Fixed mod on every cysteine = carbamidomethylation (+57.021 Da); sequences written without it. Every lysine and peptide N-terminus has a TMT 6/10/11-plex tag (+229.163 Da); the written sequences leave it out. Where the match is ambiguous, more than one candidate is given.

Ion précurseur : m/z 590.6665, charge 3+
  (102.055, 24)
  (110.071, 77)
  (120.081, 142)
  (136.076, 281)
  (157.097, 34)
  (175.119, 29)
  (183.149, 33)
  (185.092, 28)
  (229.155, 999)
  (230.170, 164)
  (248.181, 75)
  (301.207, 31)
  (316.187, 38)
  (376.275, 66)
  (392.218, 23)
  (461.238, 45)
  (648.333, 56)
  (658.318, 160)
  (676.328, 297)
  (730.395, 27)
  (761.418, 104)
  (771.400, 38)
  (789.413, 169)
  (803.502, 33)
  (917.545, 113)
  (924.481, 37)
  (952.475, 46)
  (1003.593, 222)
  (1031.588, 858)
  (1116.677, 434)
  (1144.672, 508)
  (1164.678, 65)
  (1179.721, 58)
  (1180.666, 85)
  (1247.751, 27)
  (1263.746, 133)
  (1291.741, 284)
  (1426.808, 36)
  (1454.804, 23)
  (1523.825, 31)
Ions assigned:
  102.06 E immonium
  120.08 F immonium
  136.08 Y immonium
  157.10 int SP-CO
  185.09 int SP
  229.16 y2
  230.17 whole tag
  316.19 y3
  461.24 y4-H2O
  803.50 b3
  917.55 b4
  1003.59 a5
  1031.59 b5
  1116.68 a6
  1144.67 b6
  1263.75 a7
  1291.74 b7
  1426.81 a8
  1454.80 b8
  1523.83 b9-H2O
Candidate: SKENNIFYSPI - 99%
Calculated monoisotopic mass: 1768.9765 Da; Cleavages seen: 7 of 10; Precursor neutral mass: 1768.978 Da; Order not shown by the fragments: S1-E3, P10-I11

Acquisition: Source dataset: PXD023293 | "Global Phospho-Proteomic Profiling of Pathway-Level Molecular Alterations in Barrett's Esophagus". The sample comes from Homo sapiens. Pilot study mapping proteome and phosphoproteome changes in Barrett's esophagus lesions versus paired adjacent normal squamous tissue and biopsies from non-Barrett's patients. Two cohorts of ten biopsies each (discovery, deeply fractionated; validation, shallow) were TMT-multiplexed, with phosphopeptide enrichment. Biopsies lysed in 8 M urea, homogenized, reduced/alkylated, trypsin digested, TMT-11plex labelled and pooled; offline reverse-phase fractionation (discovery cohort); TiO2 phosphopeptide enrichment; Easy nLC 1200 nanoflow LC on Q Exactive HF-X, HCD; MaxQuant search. Experimental condition: material: esophageal biopsy; multiplexed: Barrett's esophagus, paired adjacent normal and non-Barrett's control biopsies. The proteins were cleaved with trypsin. The experiment used Q Exactive HF-X as its mass spectrometer. Charge deconvolution was applied to those fragments whose charge was readable.